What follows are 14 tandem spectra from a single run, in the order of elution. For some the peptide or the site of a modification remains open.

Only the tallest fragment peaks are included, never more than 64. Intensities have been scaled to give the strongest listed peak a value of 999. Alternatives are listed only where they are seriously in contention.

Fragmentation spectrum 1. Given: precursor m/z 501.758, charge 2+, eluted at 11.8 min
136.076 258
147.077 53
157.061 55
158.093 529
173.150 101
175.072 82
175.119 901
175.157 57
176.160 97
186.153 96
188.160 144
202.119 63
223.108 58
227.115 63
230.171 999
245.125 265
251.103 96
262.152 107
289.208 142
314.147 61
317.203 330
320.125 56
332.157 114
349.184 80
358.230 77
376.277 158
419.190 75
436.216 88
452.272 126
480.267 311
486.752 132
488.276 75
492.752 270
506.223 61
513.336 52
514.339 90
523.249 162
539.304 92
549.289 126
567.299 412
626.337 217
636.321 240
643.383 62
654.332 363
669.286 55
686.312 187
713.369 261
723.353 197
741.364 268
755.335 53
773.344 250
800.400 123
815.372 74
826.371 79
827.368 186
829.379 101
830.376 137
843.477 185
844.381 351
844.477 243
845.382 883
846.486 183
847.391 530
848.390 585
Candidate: [TMT6plex]-SYSSSSR
Match confidence: confident
Other candidates: n/a
Fragment assignments:
Y immonium	136.08
SS-CO internal	147.08
SS-H2O internal	157.06
y1-NH3	158.09
SS internal	175.07
y1	175.12
YS-CO internal	223.11
intact tag	230.17
y2-NH3	245.13
YS internal	251.10
y2	262.15
a1	289.21
b1	317.20
y3-NH3	332.16
y3	349.18
y4-NH3	419.19
y4	436.22
a2	452.27
b2	480.27
prec-H2O^2	492.75
y5-NH3	506.22
y5	523.25
a3	539.30
b3-H2O	549.29
b3	567.30
a4	626.34
b4-H2O	636.32
b4	654.33
y6-NH3	669.29
y6	686.31
a5	713.37
b5-H2O	723.35
b5	741.36

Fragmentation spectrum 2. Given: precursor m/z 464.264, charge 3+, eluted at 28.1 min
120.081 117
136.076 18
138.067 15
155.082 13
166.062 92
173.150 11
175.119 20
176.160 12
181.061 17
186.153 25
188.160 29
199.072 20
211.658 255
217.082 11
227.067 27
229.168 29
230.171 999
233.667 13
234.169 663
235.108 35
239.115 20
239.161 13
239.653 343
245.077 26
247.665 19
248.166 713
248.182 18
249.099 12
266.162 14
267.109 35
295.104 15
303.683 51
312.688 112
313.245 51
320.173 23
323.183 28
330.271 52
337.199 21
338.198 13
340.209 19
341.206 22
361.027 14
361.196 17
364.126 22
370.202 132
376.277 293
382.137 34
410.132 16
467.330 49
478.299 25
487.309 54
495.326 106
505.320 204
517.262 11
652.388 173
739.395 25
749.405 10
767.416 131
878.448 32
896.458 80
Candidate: [TMT6plex]-KHEDFEK[TMT6plex]
Match confidence: leaning
Other candidates: K[TMT6plex]HEDFEK[TMT6plex], doubtful
The site of the modification is ambiguous.
Fragment assignments for the leading candidate:
F immonium	120.08
ED-CO internal	217.08
ED-H2O internal	227.07
intact tag	230.17
HE-CO internal	239.12
b2-H2O^2	239.16
b2-NH3^2	239.65
ED internal	245.08
b2^2	248.17
HE-H2O internal	249.10
HE internal	267.11
b3-H2O^2	303.68
b3^2	312.69
a1	330.27
b4-H2O^2	361.20
HED-H2O internal	364.13
b4^2	370.20
y1	376.28
HED internal	382.14
a2	467.33
b2-NH3	478.30
y2-H2O	487.31
b2	495.33
y2	505.32
y6^2	517.26
y3	652.39
b4	739.40
y4-H2O	749.41
y4	767.42
y5-H2O	878.45
y5	896.46

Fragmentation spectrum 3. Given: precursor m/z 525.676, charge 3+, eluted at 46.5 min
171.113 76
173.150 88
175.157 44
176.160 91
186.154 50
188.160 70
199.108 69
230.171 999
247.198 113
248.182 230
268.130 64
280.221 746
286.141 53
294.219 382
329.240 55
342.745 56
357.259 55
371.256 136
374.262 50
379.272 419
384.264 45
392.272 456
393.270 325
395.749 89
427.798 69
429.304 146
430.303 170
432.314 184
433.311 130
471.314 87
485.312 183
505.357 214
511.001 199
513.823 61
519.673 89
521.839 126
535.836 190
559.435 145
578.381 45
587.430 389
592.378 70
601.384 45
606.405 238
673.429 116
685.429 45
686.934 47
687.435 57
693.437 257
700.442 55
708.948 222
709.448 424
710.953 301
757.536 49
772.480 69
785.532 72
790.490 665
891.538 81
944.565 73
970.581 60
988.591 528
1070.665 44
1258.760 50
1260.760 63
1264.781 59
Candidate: no reliable match

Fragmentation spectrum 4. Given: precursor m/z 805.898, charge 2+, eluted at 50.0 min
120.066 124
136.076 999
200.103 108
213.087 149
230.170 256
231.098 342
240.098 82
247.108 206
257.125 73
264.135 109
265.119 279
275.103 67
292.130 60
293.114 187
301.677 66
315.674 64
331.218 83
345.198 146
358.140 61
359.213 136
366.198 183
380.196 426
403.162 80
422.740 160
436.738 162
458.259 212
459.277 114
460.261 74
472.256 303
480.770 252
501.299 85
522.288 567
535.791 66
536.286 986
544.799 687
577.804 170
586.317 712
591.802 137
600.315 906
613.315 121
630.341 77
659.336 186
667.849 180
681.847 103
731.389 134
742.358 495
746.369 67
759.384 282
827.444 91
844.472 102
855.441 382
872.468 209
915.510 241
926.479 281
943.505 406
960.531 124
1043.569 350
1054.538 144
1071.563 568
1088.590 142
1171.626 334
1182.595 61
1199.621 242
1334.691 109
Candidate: [TMT6plex]-DREELAQQYET
Match confidence: confident
Other candidates: n/a
Fragment assignments:
y1	120.07
Y immonium	136.08
AQ internal	200.10
intact tag	230.17
y2-H2O	231.10
QQ internal	257.13
QY-CO internal	264.14
YE-CO internal	265.12
YE-H2O internal	275.10
QY internal	292.13
YE internal	293.11
b1	345.20
b5^2	436.74
b6^2	472.26
b2	501.30
b7^2	536.29
b8-NH3^2	591.80
b8^2	600.32
b3-NH3	613.32
b3	630.34
b9^2	681.85
a4	731.39
b4-NH3	742.36
b10^2	746.37
b4	759.38
a5	844.47
b5-NH3	855.44
b5	872.47
a6	915.51
b6-NH3	926.48
b6	943.51
a7	1043.57
b7-NH3	1054.54
b7	1071.56
a8	1171.63
b8-NH3	1182.60
b8	1199.62

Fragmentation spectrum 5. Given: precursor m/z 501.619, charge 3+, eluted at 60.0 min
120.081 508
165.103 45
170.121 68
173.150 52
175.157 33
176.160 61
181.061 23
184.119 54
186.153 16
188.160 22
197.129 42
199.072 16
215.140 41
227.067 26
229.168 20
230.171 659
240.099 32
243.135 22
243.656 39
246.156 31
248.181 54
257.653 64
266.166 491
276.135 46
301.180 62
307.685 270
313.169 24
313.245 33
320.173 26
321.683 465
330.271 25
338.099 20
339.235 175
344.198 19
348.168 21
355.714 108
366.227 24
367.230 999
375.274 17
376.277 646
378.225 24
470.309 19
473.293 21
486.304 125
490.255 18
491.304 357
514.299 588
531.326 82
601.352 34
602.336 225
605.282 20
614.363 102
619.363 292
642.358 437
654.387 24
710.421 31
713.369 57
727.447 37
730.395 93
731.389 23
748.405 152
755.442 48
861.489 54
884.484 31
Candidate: [TMT6plex]-HFQLEQDK[TMT6plex]
Match confidence: confident
Other candidates: n/a
Fragment assignments:
F immonium	120.08
b1^2	184.12
LE-CO internal	215.14
intact tag	230.17
LE internal	243.14
y2^2	246.16
b2^2	257.65
FQ internal	276.14
y3-H2O^2	301.18
b3-NH3^2	313.17
b3^2	321.68
a1	339.24
b1	367.23
y1	376.28
b4^2	378.23
y2-H2O	473.29
a2	486.30
y2	491.30
b2	514.30
y3-H2O	601.35
y3-NH3	602.34
a3	614.36
y3	619.36
b3	642.36
a4	727.45
y4-H2O	730.40
y4	748.41
b4	755.44
y5	861.49
b5	884.48

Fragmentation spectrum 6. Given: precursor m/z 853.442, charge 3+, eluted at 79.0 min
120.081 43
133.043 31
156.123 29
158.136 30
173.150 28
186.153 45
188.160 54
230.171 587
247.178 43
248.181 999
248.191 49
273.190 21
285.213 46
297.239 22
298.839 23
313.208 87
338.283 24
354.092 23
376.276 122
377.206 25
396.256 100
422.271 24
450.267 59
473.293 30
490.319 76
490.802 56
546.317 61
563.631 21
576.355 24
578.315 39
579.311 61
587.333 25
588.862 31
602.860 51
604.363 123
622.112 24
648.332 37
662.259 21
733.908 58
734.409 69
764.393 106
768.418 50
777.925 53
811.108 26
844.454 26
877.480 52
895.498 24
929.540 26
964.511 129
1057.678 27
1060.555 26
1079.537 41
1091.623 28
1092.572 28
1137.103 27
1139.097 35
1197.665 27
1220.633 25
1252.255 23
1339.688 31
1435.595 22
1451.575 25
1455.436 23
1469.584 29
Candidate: [TMT6plex]-M[Oxidation]HESMK[TMT6plex]LFDSIC[Carbamidomethyl]NNK[TMT6plex] at M+1
Match confidence: fairly confident
Other candidates: n/a
Fragment assignments:
F immonium	120.08
C(cam) immonium	133.04
intact tag	230.17
y1	376.28
b1	377.21
b2-CH4SO	450.27
y2-NH3	473.29
y2	490.32
b3-CH4SO	579.31
y3-NH3	587.33
y3	604.36
y4	764.39
y5	877.48
y6	964.51
y7	1079.54
y9	1339.69

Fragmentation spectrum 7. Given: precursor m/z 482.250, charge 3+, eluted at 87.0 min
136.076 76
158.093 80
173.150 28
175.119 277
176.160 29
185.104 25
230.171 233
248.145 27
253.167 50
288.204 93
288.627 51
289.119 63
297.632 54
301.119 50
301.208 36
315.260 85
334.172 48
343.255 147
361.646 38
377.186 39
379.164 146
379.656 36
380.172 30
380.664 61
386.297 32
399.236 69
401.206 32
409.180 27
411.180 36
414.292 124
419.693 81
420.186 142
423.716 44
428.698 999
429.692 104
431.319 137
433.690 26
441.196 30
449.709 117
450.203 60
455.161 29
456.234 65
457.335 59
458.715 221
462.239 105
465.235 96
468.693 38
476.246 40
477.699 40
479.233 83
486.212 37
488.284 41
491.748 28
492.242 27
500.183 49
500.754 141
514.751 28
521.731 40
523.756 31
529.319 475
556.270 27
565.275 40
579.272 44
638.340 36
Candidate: [TMT6plex]-LADVYQAELR with a calcium ion in place of two protons (+37.947 Da); the site is not settled
Match confidence: fairly confident
Other candidates: n/a
Fragment assignments:
Y immonium	136.08
y1-NH3	158.09
y1	175.12
intact tag	230.17
y2	288.20
a1	315.26
b1	343.26
a2	386.30
y6^2	409.18
b2	414.29
y7-H2O^2	449.71
y7-NH3^2	450.20
y7^2	458.72
VYQA internal	462.24
prec-H2O^3	476.25
b3	529.32

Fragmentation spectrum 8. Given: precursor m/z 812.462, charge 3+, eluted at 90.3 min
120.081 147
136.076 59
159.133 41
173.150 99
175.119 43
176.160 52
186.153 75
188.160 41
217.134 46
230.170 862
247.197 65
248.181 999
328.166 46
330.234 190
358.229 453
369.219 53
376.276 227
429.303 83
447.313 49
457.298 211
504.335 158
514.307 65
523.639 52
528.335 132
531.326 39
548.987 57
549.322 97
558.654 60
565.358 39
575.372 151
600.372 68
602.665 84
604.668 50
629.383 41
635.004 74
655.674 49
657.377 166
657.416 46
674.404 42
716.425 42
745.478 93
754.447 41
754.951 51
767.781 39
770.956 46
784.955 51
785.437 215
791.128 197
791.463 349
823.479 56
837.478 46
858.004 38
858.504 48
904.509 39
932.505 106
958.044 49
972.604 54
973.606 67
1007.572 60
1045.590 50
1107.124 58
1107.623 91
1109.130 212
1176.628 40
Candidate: [TMT6plex]-QVAEQFLNM[Oxidation]RGGLGLAGAK[TMT6plex] at M+1
Match confidence: confident
Other candidates: n/a
Fragment assignments:
F immonium	120.08
intact tag	230.17
a1	330.23
b1	358.23
y1	376.28
a2	429.30
y2	447.31
b2	457.30
y3	504.34
b3	528.34
y4	575.37
a4	629.38
b4	657.38
y6	745.48
b5	785.44
a6	904.51
b6	932.51
y9	972.60
y9 isotope	973.61
b7	1045.59

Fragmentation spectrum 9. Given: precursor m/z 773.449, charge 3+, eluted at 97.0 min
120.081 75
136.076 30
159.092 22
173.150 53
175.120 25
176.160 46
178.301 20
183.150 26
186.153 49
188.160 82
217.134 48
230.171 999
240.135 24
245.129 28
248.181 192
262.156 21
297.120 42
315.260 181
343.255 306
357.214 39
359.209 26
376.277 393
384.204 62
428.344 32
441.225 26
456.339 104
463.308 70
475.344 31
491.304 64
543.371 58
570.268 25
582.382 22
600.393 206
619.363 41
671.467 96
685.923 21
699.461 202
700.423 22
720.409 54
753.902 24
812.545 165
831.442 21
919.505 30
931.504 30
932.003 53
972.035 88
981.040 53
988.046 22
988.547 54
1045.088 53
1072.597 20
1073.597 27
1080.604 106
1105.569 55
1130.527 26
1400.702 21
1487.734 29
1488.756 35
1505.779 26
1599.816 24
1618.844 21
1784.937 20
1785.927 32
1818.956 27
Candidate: [TMT6plex]-LLSGVLPFRGEAQTQDK[TMT6plex] at M+1
Match confidence: confident
Other candidates: n/a
Fragment assignments:
F immonium	120.08
PF-CO internal	217.13
intact tag	230.17
PF internal	245.13
a1	315.26
b1	343.26
LSGV internal	357.21
y1	376.28
a2	428.34
b2	456.34
y2	491.30
b3	543.37
b4-H2O	582.38
b4	600.39
y3	619.36
a5	671.47
b5	699.46
y4	720.41
b6	812.55
y5-NH3	831.44
y6	919.51
y15^2	931.50
y15^2 isotope	932.00
y16^2	988.05
y16^2 isotope	988.55
y8	1105.57
y11-NH3	1488.76

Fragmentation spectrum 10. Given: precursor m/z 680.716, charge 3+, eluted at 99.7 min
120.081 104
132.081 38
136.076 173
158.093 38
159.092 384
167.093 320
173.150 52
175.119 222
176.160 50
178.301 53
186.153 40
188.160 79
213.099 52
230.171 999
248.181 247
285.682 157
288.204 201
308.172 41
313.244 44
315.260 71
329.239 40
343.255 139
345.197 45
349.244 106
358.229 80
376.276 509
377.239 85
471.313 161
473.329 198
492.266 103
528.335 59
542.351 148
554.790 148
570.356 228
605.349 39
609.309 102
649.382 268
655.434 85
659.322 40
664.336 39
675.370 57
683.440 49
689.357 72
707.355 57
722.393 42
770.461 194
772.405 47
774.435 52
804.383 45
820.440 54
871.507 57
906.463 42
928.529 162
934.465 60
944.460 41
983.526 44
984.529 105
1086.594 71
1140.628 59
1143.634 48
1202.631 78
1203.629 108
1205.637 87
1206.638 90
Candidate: [TMT6plex]-LQALDTGWNELH[Carbamidomethyl]K[TMT6plex]
Match confidence: fairly confident
Other candidates: n/a
Fragment assignments:
W immonium	159.09
intact tag	230.17
y2^2	285.68
a1	315.26
b1	343.26
y1	376.28
b2	471.31
b3	542.35
y2	570.36
b4	655.43
y3	683.44
b5	770.46
b6	871.51
b7	928.53

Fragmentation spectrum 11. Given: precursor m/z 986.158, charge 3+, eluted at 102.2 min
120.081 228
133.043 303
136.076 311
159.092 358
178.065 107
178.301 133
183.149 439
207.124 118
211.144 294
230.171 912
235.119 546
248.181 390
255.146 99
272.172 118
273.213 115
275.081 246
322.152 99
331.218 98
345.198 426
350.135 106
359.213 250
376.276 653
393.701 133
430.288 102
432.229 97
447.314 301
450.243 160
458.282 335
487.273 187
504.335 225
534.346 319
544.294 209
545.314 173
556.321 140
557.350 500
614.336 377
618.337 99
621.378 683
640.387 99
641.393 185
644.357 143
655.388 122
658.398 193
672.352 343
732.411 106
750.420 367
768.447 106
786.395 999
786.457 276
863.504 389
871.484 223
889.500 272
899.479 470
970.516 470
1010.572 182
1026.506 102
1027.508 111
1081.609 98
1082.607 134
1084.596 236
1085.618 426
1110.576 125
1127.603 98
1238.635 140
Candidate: [TMT6plex]-EQGQNLARQ[Deamidated]WC[Carbamidomethyl]NC[Carbamidomethyl]AFLESSAK[TMT6plex]
Match confidence: tentative
Other candidates: [TMT6plex]-EQGQNLARQWC[Carbamidomethyl]N[Deamidated]C[Carbamidomethyl]AFLESSAK[TMT6plex], doubtful; [TMT6plex]-EQGQNLARQWC[Carbamidomethyl]NC[Carbamidomethyl]AFLESSAK[TMT6plex] at M+1, doubtful
Either deamidation, or the instrument picked a heavier isotope.
Fragment assignments for the leading candidate:
F immonium	120.08
C(cam) immonium	133.04
W immonium	159.09
intact tag	230.17
C[Carbamidomethyl]N internal	275.08
a1	331.22
b1	359.21
y1	376.28
y2-NH3	430.29
y2	447.31
b2	487.27
y3	534.35
b3	544.29
y4	621.38
a4	644.36
b4	672.35
y5-H2O	732.41
y5	750.42
b5	786.40
y6	863.50
a6	871.48
b6	899.48
b7	970.52
y7	1010.57
y8	1081.61
b9-NH3	1238.64

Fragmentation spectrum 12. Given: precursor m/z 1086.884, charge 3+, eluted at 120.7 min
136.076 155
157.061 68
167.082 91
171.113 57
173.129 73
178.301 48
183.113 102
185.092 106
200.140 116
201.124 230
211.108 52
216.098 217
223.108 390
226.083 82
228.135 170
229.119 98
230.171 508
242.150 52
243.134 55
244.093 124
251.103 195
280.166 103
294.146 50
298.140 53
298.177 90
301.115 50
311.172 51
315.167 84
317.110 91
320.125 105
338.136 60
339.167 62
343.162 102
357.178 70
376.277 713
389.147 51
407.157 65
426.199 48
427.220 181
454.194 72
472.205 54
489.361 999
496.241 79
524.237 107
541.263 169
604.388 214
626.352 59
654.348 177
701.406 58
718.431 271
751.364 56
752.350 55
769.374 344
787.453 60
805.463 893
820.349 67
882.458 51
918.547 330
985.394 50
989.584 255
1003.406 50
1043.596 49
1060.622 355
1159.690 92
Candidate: SYSSSSGSLM[Oxidation]PSLENLDLSQVAAISNDLK[TMT6plex]
Match confidence: fairly confident
Other candidates: n/a
Fragment assignments:
Y immonium	136.08
PS-H2O internal	167.08
VA internal	171.11
SL-CO internal	173.13
SL-H2O internal	183.11
PS internal	185.09
NL-CO internal	200.14
SL internal	201.12
SQ internal	216.10
a2	223.11
EN-H2O internal	226.08
NL internal	228.14
LD internal	229.12
intact tag	230.17
VAA internal	242.15
LE internal	243.13
EN internal	244.09
b2	251.10
PSL-H2O internal	280.17
PSL internal	298.18
SQV internal	315.17
SND internal	317.11
b3-H2O	320.13
b3	338.14
LEN-H2O internal	339.17
NLD internal	343.16
LEN internal	357.18
y1	376.28
b4-H2O	407.16
PSLE internal	427.22
ENLD internal	472.21
y2	489.36
PSLEN internal	541.26
y3	604.39
PSLENL internal	654.35
y4-NH3	701.41
y4	718.43
y5-H2O	787.45
y5	805.46
y6	918.55
b10-H2O	985.39
y7	989.58
b10	1003.41
y8-NH3	1043.60
y8	1060.62
y9	1159.69

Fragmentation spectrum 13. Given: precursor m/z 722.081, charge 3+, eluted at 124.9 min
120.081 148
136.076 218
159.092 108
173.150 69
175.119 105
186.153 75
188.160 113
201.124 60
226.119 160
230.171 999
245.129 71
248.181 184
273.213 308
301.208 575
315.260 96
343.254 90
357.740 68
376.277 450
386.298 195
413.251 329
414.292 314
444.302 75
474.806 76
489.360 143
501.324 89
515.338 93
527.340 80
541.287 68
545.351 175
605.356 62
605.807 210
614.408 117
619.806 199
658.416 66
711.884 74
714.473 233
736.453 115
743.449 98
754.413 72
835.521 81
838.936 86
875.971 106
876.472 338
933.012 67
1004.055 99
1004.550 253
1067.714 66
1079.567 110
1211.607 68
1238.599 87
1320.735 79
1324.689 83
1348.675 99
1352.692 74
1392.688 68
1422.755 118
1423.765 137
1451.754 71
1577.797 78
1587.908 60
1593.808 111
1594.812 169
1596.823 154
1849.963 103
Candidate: [TMT6plex]-ALPFWNEEIVPQIK[TMT6plex] with a sodium ion in place of a proton (+21.982 Da) (unlocalised)
Match confidence: fairly confident
Other candidates: n/a
Fragment assignments:
F immonium	120.08
W immonium	159.09
intact tag	230.17
a1	273.21
b1	301.21
y4^2	357.74
y1	376.28
a2	386.30
b2	414.29
y2	489.36
b4	658.42
y4	714.47
y12^2	875.97
b8	1238.60
y9	1320.74

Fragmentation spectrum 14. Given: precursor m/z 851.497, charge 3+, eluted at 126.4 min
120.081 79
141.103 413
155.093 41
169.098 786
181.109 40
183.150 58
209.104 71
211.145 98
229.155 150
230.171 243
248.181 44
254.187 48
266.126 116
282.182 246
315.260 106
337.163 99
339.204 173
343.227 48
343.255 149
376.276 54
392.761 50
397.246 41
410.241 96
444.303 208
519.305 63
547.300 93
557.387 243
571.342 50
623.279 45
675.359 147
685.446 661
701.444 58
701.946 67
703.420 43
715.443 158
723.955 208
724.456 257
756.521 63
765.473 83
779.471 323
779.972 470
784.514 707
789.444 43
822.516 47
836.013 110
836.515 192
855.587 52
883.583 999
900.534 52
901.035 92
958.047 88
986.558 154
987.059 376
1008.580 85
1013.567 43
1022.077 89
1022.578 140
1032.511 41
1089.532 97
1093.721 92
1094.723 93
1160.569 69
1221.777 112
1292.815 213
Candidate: [TMT6plex]-LTIQVVPIQAHQIEN[Deamidated]GALPALP
Match confidence: confident
Other candidates: n/a
Fragment assignments:
PA-CO internal	141.10
PA internal	169.10
AH-CO internal	181.11
AH internal	209.10
y2-H2O	211.15
y2	229.16
intact tag	230.17
HQ internal	266.13
y3-H2O	282.18
a1	315.26
QAH internal	337.16
PIQ internal	339.20
b1	343.26
y4	397.25
PIQA internal	410.24
b2	444.30
PIQAH internal	547.30
b3	557.39
PIQAHQ internal	675.36
b4	685.45
b11^2	715.44
a5	756.52
b12^2	779.47
b12^2 isotope	779.97
b5	784.51
b13^2	836.01
b13^2 isotope	836.52
a6	855.59
b6	883.58
b14^2	900.53
b14^2 isotope	901.04
b15^2	958.05
b16^2	986.56
b17-NH3^2	1013.57
b17^2	1022.08
b17^2 isotope	1022.58
b8	1093.72
b8 isotope	1094.72
b9	1221.78
b10	1292.82

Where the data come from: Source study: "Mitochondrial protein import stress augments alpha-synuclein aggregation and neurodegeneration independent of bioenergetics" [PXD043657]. Sample: Mus musculus. The sample: material: spinal cord, Triton X-100 insoluble fraction; extract: 0.5% Triton X-100 insoluble fraction. The protease here was trypsin. Acquisition was done on Orbitrap Fusion Lumos.